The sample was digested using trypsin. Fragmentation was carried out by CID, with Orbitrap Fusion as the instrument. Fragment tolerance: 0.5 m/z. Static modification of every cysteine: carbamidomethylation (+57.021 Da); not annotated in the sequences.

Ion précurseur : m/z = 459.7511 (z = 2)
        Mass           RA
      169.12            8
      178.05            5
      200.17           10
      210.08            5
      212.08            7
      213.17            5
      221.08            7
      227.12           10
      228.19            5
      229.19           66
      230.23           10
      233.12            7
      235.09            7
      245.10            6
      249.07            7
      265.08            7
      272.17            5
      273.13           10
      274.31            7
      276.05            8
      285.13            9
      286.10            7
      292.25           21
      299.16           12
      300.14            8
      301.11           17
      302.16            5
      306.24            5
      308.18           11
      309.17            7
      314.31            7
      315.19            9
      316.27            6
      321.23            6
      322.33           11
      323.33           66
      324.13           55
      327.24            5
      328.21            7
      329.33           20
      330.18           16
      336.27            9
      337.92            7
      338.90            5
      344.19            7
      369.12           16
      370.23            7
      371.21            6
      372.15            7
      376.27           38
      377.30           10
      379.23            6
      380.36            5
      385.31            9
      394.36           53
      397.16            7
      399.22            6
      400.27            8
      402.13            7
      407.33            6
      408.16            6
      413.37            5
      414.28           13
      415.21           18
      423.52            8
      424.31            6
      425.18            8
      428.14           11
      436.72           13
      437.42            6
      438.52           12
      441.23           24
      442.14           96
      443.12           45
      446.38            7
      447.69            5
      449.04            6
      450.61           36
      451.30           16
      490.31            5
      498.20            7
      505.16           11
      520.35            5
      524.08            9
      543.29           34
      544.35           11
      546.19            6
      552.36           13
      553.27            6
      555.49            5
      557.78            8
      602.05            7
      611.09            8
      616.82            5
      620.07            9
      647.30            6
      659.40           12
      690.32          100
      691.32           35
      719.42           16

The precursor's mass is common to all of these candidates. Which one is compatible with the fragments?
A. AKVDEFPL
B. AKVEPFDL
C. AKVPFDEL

A - AKVDEFPL. Count the b and y ions that match: 13 for A, 8 for B and 10 for C.

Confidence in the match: 99%
Assigned peaks:
200.17 b2
229.19 y2
299.16 b3
376.27 y3
377.30 y3 13C
394.36 b7^2+
414.28 b4
450.61 p-H2O^2+
505.16 y4
543.29 b5
544.35 b5 13C
690.32 b6
691.32 b6 13C
719.42 y6